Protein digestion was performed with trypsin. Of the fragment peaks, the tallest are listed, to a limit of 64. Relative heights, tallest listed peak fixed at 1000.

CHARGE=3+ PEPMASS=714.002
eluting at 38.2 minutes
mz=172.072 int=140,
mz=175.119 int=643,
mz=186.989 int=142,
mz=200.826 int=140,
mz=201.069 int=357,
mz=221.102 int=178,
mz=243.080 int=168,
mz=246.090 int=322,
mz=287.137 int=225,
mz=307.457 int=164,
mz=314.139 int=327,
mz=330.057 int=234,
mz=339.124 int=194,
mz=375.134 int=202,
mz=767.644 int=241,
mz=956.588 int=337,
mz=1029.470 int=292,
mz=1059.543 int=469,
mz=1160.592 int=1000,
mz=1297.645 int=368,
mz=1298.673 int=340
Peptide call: MNELM[+15.9949]AHHTGQSLEQIER [strong, 90%]
Theoretical neutral mass: 2138.9837 Da; Explained intensity: 50%; Neutral mass: 2138.984 Da; Order not fixed by the main ion series: M1-N2, L4-H7, G10-E17
Peak annotations: {"y1": 175.119, "y9": 1059.543, "y10": 1160.592, "y11": 1297.645, "b2": 246.090, "b3": 375.134, "y2-NH3": 287.137}